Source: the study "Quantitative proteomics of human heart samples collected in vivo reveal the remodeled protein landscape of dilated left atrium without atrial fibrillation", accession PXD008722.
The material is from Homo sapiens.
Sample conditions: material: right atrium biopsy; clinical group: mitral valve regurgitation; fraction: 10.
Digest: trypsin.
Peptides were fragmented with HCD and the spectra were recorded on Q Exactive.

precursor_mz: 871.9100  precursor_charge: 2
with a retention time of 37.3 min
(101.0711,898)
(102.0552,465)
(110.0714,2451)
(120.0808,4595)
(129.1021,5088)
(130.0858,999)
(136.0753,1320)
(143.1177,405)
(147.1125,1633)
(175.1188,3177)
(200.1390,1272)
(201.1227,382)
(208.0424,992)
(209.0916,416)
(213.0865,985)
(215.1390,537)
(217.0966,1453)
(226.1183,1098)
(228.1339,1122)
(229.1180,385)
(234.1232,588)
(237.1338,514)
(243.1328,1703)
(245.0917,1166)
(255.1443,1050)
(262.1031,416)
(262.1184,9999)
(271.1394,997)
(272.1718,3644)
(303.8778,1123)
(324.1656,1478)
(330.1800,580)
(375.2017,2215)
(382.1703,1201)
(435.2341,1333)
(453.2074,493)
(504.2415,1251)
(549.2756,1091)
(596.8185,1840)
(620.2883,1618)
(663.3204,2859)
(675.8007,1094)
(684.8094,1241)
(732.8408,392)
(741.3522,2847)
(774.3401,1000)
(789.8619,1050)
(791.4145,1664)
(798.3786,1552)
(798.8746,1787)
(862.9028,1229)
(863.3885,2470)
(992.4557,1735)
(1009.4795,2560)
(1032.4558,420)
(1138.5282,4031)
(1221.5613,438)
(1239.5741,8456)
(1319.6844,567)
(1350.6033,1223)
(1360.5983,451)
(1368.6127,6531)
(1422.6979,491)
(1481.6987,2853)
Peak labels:
- 175.1188: y1
- 272.1718: y2
- 435.2341: y3
- 549.2756: y4
- 663.3204: y5
- 791.4145: y6
- 1009.4795: y7
- 1138.5282: y8
- 1239.5741: y9
- 620.2883: y9(2+)
- 1368.6127: y10
- 684.8094: y10(2+)
- 1481.6987: y11
- 741.3522: y11(2+)
- 798.3786: y12(2+)
- 262.1184: b2
- 375.2017: b3
- 504.2415: b4
- 255.1443: y2-NH3
- 992.4557: y7-NH3
- 1221.5613: y9-H2O
- 1350.6033: y10-H2O
- 675.8007: y10-H2O(2+)
- 732.8408: y11-NH3(2+)
- 789.8619: y12-NH3(2+)
- 245.0917: b2-NH3
- 234.1232: a2
- 862.9028: p-H2O(2+)
- 863.3885: p-NH3(2+)
- 200.1390: internal NL-CO
- 215.1390: internal LE-CO
- 228.1339: internal NL
- 243.1328: internal LE
- 102.0552: immonium E
- 120.0808: immonium F
- 136.0753: immonium Y
- 798.8746: y12(2+) iso1
Potential peptides:
* FNLETEW[Dioxidation]KNNYPR 90%
Elemental formula: C78H111N21O25; Precursor mass error: -0.3 ppm; Source protein: Dynamin-like GTPase OPA1, mitochondrial (OPA1, O60313); Residues: 572-584; Neutral mass: 1741.805 Da; Order taken from the database: none